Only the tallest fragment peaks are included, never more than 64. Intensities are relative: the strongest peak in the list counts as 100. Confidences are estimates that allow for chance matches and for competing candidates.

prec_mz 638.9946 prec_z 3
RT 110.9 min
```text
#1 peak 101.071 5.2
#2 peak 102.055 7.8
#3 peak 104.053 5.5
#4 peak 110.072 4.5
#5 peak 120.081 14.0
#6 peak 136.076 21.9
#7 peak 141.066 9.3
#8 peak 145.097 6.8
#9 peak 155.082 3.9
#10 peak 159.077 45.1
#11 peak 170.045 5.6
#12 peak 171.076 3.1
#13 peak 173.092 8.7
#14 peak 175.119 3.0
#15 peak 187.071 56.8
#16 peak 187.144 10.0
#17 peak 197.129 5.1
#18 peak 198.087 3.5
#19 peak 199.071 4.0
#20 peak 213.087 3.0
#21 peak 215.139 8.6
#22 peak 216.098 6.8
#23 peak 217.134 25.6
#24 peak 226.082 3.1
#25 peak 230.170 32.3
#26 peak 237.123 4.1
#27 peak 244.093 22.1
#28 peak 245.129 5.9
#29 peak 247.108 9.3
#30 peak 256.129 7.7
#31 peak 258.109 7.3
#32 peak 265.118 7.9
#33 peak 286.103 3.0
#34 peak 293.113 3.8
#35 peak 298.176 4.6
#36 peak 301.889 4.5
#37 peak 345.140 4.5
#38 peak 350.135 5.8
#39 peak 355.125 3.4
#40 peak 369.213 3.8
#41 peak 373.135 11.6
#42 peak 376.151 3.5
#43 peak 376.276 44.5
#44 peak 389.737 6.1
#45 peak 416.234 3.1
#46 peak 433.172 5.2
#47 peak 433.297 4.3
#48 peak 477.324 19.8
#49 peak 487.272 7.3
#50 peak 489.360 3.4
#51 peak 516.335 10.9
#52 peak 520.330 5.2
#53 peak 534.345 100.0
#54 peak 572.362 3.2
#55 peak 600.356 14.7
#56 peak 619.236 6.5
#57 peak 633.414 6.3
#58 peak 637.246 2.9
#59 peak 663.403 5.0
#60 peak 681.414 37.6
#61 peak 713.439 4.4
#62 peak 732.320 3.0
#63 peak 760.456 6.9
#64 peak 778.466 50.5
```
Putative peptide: DAGEYTITATNPFGTK(tmt) - 0.99
Modifications: a TMT 6/10/11-plex tag on K16
Formula: C82[13C]4H132N19[15N]O29
Calculated monoisotopic mass: 1913.9574 Da
Mass error: +2.4 ppm
Backbone bonds with an ion: 9 of 15
Source protein: Titin (Ttn, A2ASS6)
Residues: 22235-22250
Organism: Mus musculus
Neutral mass: 1913.962 Da
Order not fixed by the main ion series: D1-A2, Y5-T6, I7-N11
What each peak is: E immonium (102.055); F immonium (120.081); Y immonium (136.076); internal TA-28 (145.097); internal TA-18 (155.082); a2 (159.077); internal TA (173.092); b2 (187.071); internal TI-28 (187.144); internal TI-18 (197.129); internal TI (215.139); a3 (216.098); internal PF-28 (217.134); b3-18 (226.082); cleaved tag (230.170); internal YT-28 (237.123); b3 (244.093); internal PF (245.129); internal YT-18 (247.108); internal AGE (258.109); internal YT (265.118); internal EY (293.113); a4 (345.140); internal GEY (350.135); b4-18 (355.125); b4 (373.135); y1 (376.276); y5^2 (389.737); y2 (477.324); y3-18 (516.335); y3 (534.345); b6-18 (619.236); b6 (637.246); y4-18 (663.403); y4 (681.414); b7-18 (732.320); y5-18 (760.456); y5 (778.466)

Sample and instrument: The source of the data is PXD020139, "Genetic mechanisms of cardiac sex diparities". Biological source: Mus musculus. The study examines sex differences in mouse heart proteomes across the genetically diverse Collaborative Cross founder strains, in four core genotypes mice separating hormonal from chromosomal effects, and in embryonic day 9.5 hearts. Adult hearts were quantified with TMT 10-plex sets mixing sexes and strains or genotypes; embryonic hearts were analysed label-free. The sample: material: heart; mixed conditions: sexes and strains or genotypes in one TMT set; fraction: 3. Protease: trypsin. Note that the data were acquired on Q Exactive HF with HCD fragmentation.